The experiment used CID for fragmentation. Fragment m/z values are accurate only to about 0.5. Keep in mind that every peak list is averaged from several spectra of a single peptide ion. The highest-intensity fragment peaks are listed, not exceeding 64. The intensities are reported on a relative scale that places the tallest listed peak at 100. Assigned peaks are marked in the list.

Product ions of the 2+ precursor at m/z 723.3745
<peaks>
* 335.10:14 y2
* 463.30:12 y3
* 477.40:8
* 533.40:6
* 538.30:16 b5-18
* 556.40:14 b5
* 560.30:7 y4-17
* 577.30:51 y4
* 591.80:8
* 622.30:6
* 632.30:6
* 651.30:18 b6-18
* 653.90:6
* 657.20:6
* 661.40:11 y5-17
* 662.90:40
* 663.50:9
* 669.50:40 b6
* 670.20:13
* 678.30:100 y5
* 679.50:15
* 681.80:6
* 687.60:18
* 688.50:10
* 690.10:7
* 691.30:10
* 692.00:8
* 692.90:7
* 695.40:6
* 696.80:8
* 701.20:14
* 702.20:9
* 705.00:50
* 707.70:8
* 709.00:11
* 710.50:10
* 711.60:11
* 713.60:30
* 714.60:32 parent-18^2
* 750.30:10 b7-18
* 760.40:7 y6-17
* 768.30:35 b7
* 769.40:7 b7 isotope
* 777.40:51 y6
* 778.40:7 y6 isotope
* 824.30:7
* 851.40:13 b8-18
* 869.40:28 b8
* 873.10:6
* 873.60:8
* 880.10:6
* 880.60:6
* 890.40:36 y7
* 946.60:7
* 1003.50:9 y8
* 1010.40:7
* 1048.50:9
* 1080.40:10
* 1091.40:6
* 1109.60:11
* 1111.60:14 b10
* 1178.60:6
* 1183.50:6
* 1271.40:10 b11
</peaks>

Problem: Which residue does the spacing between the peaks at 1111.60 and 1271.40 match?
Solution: Taking the difference yields 159.80, in agreement with cysteine (C) with carbamidomethylation, residue mass 160.03.

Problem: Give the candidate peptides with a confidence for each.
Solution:
1) ELEALLVTNQC[Carbamidomethyl]R, very high, 99%

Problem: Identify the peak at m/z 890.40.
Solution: You are looking at y7 at m/z 890.40, which corresponds to the last 7 residues (LVTNQCR), charge 1+.

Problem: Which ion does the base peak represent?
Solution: m/z 678.30 corresponds to y5, i.e. the last 5 residues (TNQCR), charge 1+.

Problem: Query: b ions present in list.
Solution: b5, b6, b7, b8, b10 and b11.